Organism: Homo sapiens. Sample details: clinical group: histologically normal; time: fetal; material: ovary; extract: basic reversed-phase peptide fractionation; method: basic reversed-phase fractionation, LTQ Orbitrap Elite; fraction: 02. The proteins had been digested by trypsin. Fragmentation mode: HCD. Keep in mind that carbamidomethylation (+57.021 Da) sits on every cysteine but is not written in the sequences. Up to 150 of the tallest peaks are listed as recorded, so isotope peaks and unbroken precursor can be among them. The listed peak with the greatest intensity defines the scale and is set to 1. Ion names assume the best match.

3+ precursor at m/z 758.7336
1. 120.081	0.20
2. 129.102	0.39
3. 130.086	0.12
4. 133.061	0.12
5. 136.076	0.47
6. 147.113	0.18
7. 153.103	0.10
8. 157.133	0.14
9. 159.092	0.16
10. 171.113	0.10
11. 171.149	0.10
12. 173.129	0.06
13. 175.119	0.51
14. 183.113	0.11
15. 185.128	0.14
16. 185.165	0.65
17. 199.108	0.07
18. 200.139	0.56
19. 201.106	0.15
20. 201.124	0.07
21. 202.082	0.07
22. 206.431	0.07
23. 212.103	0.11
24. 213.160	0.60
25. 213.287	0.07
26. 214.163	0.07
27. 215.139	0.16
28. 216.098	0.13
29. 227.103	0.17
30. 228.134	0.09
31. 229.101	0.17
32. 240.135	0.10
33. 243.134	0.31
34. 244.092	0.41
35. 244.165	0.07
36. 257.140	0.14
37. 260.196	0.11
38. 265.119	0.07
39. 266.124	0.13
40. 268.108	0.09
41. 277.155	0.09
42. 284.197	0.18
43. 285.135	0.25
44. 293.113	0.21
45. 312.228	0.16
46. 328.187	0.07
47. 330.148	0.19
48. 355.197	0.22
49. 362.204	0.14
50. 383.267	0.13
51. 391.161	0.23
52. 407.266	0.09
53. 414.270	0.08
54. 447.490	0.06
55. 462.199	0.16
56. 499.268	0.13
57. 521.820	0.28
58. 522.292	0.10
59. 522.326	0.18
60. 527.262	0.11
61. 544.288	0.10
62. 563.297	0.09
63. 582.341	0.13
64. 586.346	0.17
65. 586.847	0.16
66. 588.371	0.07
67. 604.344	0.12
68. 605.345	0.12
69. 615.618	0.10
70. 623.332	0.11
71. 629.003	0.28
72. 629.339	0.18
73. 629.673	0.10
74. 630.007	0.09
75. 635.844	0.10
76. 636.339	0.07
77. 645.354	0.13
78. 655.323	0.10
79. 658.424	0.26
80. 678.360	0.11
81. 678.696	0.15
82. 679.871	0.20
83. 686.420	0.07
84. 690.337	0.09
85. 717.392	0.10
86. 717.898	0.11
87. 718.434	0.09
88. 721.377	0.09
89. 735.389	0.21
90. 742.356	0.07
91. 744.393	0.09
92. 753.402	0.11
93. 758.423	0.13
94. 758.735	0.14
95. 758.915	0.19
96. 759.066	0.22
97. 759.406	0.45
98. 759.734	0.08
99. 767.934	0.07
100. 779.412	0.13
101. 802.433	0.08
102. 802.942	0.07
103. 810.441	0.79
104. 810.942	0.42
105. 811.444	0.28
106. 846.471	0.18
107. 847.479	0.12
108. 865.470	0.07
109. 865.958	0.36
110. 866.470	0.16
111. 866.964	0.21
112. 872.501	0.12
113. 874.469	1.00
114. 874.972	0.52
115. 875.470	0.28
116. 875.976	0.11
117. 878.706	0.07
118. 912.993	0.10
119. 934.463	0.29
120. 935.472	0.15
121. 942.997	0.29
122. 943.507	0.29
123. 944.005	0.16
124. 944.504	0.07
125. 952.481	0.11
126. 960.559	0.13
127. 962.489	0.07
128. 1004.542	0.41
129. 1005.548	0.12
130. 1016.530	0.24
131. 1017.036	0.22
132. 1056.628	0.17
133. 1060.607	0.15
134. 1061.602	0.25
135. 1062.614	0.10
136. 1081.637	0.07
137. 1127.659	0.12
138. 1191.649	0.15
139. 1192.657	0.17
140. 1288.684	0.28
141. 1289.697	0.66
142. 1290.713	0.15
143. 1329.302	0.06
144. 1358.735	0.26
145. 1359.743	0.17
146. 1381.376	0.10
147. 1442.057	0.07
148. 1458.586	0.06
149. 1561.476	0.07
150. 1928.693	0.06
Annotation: y14²⁺ at 874.47; y13²⁺ at 810.44; y14²⁺ iso1 at 874.97; y1 at 175.12; parent³⁺ iso2 at 759.41; y13²⁺ iso1 at 810.94; y14-NH3²⁺ at 865.96; b2 at 243.13; y15²⁺ at 943.00; y8²⁺ at 521.82; y15³⁺ at 629.00; y13²⁺ iso2 at 811.44; y14²⁺ iso2 at 875.47; y5 at 658.42; y16²⁺ at 1016.53; parent³⁺ iso1 at 759.07; y16²⁺ iso1 at 1017.04; imm F at 120.08; y8²⁺ iso1 at 522.33; y15³⁺ iso1 at 629.34; y9²⁺ at 586.35; a2 at 215.14; y9²⁺ iso1 at 586.85; a3 at 362.20; parent³⁺ at 758.74; a4 at 499.27; y11²⁺ iso1 at 717.90; b4 at 527.26; y14²⁺ iso3 at 875.98; b5 at 655.32; y15³⁺ iso2 at 629.67; y11²⁺ at 717.39; y15³⁺ iso3 at 630.01; parent³⁺ iso3 at 759.73; y14-H2O²⁺ at 865.47; b6 at 742.36
Ranked matches:
* LEFHQSVFDELRDKLLER (confidence 0.99)
Modifications: none
Precursor error: -0.6 ppm
Cleavages seen: 10 of 17
Protein: Negative elongation factor B (NELFB, Q8WX92)
Protein positions: 59-76
Organism: Homo sapiens
Order not shown by the fragments: L1-E2, F8-D9, L11-D13, K14-E17